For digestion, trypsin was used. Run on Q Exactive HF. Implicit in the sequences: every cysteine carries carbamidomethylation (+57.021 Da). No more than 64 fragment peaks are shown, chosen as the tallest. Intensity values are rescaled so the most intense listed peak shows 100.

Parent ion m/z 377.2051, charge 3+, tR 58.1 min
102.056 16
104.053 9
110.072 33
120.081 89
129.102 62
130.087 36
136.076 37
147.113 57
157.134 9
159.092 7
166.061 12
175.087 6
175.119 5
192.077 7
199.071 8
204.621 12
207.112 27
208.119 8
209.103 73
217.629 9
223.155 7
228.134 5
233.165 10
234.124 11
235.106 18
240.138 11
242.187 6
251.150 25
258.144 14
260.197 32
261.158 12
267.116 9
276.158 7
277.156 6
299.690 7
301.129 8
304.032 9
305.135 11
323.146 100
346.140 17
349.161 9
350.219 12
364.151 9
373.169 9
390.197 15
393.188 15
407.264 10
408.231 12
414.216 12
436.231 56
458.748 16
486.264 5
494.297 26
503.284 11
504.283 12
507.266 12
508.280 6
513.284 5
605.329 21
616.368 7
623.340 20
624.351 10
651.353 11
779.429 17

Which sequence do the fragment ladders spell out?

The neutral mass calculated from the precursor m/z 377.2051 and charge 3+ is 1128.593 Da.

y series | from C-terminus | start H2O + H+ (19.018):
y1 147.113: +128.095 = K
y2 260.197: +113.084 = L/I
y3 407.264: +147.067 = F
y4 494.297: +87.033 = S
y5 623.340: +129.043 = E
The gap from the last y ion to the whole peptide (MH+) is 506.26, which corresponds to a stretch of undetermined residues

b series from the N-terminal end, starting value H+ (1.007):
b2 209.103: +208.096 = a gap consistent with A + H
b3 323.146: +114.043 = N
b4 436.231: +113.085 = L/I
b5 507.266: +71.035 = A

These singly charged ions give only part of the sequence: {208.096}NLAESFLK. L is written for L/I.

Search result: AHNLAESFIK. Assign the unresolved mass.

AH weighs 208.096, for the gap of 208.096.
Whole peptide: calculated 1128.593 Da, measured 1128.593.

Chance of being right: 99%
Labelled peaks:
102.056,imm(E)
110.072,imm(H)
120.081,imm(F)
129.102,y1-H2O
130.087,y1-NH3
147.113,y1
207.112,internal SF-CO
209.103,b2
228.134,internal NL
233.165,internal FI-CO
235.106,internal SF
242.187,y2-H2O
260.197,y2
261.158,internal FI
305.135,b3-H2O
323.146,b3
346.140,internal ESF-H2O
364.151,internal ESF
407.264,y3
436.231,b4
494.297,y4
507.266,b5
605.329,y5-H2O
623.340,y5
Further peaks fit a co-eluting peptide: VLHYLLNEK (3+), giving y2 276.158, b3 350.219, y3 390.197, y4 503.284, b4 513.284, y5 616.368, y6 779.429